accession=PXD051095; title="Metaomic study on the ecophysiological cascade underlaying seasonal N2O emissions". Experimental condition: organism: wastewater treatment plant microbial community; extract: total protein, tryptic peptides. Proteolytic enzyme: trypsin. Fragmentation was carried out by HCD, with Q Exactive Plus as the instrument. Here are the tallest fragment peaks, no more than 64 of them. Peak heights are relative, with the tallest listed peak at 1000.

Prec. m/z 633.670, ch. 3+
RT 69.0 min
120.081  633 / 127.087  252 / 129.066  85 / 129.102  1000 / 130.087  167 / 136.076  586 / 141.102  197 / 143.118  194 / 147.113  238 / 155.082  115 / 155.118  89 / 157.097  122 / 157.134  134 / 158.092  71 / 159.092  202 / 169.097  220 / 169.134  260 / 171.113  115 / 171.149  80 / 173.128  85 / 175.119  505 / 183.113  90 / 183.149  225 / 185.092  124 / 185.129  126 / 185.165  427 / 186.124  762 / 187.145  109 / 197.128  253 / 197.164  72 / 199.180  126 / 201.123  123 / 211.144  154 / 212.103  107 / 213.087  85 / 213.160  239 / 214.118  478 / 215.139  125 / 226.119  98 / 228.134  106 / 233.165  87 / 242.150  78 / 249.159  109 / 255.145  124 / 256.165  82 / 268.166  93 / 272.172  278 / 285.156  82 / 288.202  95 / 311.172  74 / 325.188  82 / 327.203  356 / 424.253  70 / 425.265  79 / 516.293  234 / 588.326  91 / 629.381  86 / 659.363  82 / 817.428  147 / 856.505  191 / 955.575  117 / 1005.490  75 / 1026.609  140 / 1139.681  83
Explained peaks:
175.119,y1
288.202,y2
425.265,y3
588.326,y4
659.363,y5
817.428,y7
1005.490,y9
214.118,b2
327.203,b3
158.092,y1-NH3
186.124,a2
226.119,internal-AGP
228.134,internal-VGA
256.165,internal-VVG
285.156,internal-VGAG
136.076,imm Y
What it could be:
* NVLVVGAGPSGMSAAYHLR (very high)
Calculated mass: 1897.9833 Da; Share of listed intensity explained: 30%; Bond coverage: 9 of 18; Observed mass: 1897.988 Da; Order taken from the database: N1-V2, V4-S10, G11-M12, S13-A14